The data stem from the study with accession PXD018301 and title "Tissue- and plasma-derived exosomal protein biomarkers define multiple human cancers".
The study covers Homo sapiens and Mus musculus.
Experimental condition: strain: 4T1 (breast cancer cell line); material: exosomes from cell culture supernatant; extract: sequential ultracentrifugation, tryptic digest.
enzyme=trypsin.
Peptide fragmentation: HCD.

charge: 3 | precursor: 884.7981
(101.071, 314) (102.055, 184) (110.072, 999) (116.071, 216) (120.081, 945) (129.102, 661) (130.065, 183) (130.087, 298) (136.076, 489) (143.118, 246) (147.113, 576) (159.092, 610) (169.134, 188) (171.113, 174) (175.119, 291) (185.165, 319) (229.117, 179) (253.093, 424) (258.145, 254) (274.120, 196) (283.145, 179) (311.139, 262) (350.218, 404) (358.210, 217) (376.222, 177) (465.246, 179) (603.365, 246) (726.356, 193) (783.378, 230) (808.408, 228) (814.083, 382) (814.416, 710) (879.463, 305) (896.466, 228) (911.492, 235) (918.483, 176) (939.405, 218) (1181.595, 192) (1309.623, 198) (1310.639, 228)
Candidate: VIHDNFGIVEGLMTTVH(+57.02)AITATQK
Match confidence: less likely, 15%
Also possible: VIHDNFGIVEGLM(+57.02)TTVHAITATQK (less likely, 15%); VIHDNFGIVE(+57.02)GLMTTVHAITATQK (less likely, 5%)
Ion assignments under the best match:
110.072  immonium H
120.081  immonium F
814.416  b15²⁺
129.102  y1-H2O
147.113  y1
253.093  internal HD
350.218  b3
814.083  y22³⁺
185.165  a2
101.071  immonium Q
130.087  y1-NH3
258.145  y2-NH3
143.118  internal GI-CO
783.378  b7
896.466  b8
358.210  y3-H2O
726.356  b6
1181.595  b11
102.055  immonium E
465.246  b4
229.117  internal VE
376.222  y3
171.113  internal GI